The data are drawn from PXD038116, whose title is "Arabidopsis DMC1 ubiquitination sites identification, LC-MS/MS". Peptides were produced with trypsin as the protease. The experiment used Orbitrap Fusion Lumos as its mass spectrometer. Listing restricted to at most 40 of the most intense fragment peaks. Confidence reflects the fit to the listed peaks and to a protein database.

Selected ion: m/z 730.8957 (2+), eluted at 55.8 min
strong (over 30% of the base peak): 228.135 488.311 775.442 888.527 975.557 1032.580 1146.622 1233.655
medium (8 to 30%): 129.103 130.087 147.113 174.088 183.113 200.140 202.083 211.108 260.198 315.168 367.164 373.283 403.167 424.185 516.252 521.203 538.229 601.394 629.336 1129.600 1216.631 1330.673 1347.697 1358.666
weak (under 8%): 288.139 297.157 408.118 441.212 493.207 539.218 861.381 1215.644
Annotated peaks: y1-H2O at 129.103; y1-NH3 at 130.087; y1 at 147.113; internal NS-CO at 174.088; a2 at 200.140; internal NS at 202.083; b2-NH3 at 211.108; b2 at 228.135; y2 at 260.198; internal IC[Propionamide] at 288.139; b3-H2O at 297.157; b3 at 315.168; y3 at 373.283; internal C[Propionamide]LD at 403.167; y4 at 488.311; internal IC[Propionamide]LD at 516.252; y5 at 601.394; y6 at 775.442; y7 at 888.527; y8 at 975.557; y9 at 1032.580; y10-NH3 at 1129.600; y10 at 1146.622; y11-H2O at 1215.644; y11-NH3 at 1216.631; y11 at 1233.655; y12-NH3 at 1330.673; y12 at 1347.697
Proposed sequence: INSNGSIC[Propionamide]LDILK
Reliability: 99%
Modified residues: propionamide on C8
Molecular formula: C62H109N17O21S
Theoretical neutral mass: 1459.7705 Da
Precursor error: +4.4 ppm
Share of listed intensity explained: 87%
Bond coverage: 12 of 12
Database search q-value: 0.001
Precursor neutral mass: 1459.777 Da
Termini: one end was not made by the enzyme